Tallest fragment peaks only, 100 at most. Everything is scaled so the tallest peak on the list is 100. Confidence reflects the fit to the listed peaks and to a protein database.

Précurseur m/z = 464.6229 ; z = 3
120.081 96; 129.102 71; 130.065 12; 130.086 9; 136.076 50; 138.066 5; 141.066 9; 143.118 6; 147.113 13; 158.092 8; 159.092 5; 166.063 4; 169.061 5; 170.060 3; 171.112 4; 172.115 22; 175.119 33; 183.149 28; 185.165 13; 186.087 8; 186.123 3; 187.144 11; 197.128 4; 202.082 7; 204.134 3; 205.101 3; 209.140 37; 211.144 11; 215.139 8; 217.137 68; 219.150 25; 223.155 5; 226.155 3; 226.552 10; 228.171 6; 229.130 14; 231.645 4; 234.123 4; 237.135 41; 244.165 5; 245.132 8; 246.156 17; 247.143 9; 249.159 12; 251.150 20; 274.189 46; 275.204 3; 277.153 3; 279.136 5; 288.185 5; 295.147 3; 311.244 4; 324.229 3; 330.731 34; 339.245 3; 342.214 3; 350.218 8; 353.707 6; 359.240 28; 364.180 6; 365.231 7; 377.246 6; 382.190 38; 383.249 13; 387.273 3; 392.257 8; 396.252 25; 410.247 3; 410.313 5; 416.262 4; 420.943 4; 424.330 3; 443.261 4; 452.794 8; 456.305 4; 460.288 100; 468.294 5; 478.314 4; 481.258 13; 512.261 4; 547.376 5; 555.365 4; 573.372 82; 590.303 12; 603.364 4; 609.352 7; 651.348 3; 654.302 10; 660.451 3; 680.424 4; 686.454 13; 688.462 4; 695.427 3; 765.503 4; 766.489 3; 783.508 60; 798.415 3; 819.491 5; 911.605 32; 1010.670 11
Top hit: MLHVKPILTIAR
Est. probability: 99%
Calculated mass: 1390.8483 Da; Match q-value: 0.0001; Neutral mass: 1390.847 Da
Peak identities: {"y1": 175.12, "y2": 246.16, "y3": 359.24, "y4": 460.29, "y5": 573.37, "y6": 686.45, "y7": 783.51, "y7(2+)": 392.26, "y8": 911.61, "y8(2+)": 456.31, "y9": 1010.67, "y11(3+)": 420.94, "b2": 245.13, "b3": 382.19, "b4": 481.26, "b5": 609.35, "b6(2+)": 353.71, "b7": 819.49, "b7(2+)": 410.25, "y1-17": 158.09, "y2-17": 229.13, "y3-17": 342.21, "y4-17": 443.26, "y5-18": 555.37, "y7-18": 765.50, "y7-18(2+)": 383.25, "b3-18": 364.18, "a2": 217.14, "int PI-28": 183.15, "int LT-28": 187.14, "int LT-18": 197.13, "int HV-28": 209.14, "int PI": 211.14, "int LT": 215.14, "int LH-28": 223.16, "int KP": 226.16, "int VK": 228.17, "int HV": 237.14, "int LH": 251.15, "int PIL": 324.23, "int LHV": 350.22, "int HVK": 365.23, "int LHVK": 478.31}

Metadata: The sample analysed here came from Fervidobacterium pennivorans DSM 9078. Experimental condition: strain: DSM 9078; genome: CP003260. Proteins were proteolysed with trypsin. Acquired on Orbitrap Exploris 480.